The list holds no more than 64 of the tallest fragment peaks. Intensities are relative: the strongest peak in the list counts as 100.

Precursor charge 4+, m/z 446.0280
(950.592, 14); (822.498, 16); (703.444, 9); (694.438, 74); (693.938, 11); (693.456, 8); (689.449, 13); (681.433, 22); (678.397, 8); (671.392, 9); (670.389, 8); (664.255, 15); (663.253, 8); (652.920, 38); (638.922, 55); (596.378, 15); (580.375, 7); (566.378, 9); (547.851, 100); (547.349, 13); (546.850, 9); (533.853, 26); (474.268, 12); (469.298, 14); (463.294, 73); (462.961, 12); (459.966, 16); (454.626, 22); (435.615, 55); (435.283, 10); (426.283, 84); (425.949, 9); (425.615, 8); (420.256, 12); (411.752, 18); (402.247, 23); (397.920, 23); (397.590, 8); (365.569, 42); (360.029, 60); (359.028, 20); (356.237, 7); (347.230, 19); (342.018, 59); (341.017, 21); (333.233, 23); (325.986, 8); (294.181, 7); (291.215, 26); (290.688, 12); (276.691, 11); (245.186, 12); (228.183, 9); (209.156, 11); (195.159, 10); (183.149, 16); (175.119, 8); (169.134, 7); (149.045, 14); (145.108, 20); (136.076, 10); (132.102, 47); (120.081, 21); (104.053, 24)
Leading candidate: [+144.1021]-K[+144.1021]YLEK[+144.1021]PITMLL 99%
Modified residues: an iTRAQ 4-plex tag on the N-terminus, an iTRAQ 4-plex tag on K1 and an iTRAQ 4-plex tag on K5
Error: -3.9 ppm
Matched intensity: 41%
Protein: Dihydrolipoyllysine-residue acetyltransferase component of pyruvate dehydrogenase complex, mitochondrial (Dlat, Q8BMF4)
Location: 632-642
Species: Mus musculus
Precursor neutral mass: 1780.083 Da
Fragment annotation:
(950.592, 14) <none>; (822.498, 16) <b4>; (703.444, 9) <b8^2>; (694.438, 74) <b8-H2O^2>; (693.938, 11) <none>; (693.456, 8) <b3>; (689.449, 13) <none>; (681.433, 22) <none>; (678.397, 8) <int. YLEK[+144.1021]>; (671.392, 9) <none>; (670.389, 8) <none>; (664.255, 15) <none>; (663.253, 8) <none>; (652.920, 38) <b7^2>; (638.922, 55) <none>; (596.378, 15) <b6^2>; (580.375, 7) <b2>; (566.378, 9) <none>; (547.851, 100) <b5^2>; (547.349, 13) <none>; (546.850, 9) <none>; (533.853, 26) <none>; (474.268, 12) <none>; (469.298, 14) <b8^3>; (463.294, 73) <none>; (462.961, 12) <none>; (459.966, 16) <none>; (454.626, 22) <none>; (435.615, 55) <b7^3>; (435.283, 10) <none>; (426.283, 84) <none>; (425.949, 9) <none>; (425.615, 8) <none>; (420.256, 12) <none>; (411.752, 18) <b4^2>; (402.247, 23) <none>; (397.920, 23) <b6^3>; (397.590, 8) <none>; (365.569, 42) <b5^3>; (360.029, 60) <none>; (359.028, 20) <none>; (356.237, 7) <none>; (347.230, 19) <b3^2>; (342.018, 59) <none>; (341.017, 21) <none>; (333.233, 23) <none>; (325.986, 8) <none>; (294.181, 7) <none>; (291.215, 26) <none>; (290.688, 12) <b2^2>; (276.691, 11) <none>; (245.186, 12) <y2>; (228.183, 9) <none>; (209.156, 11) <b1^2>; (195.159, 10) <none>; (183.149, 16) <none>; (175.119, 8) <none>; (169.134, 7) <none>; (149.045, 14) <none>; (145.108, 20) <cleaved tag>; (136.076, 10) <immonium Y>; (132.102, 47) <y1>; (120.081, 21) <none>; (104.053, 24) <immonium M>

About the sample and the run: The specimen is from Mus musculus. Sample conditions: material: sperm; itraq mix: Cmtm4 knockout and wild type. For digestion, trypsin was used. MS used: Q Exactive.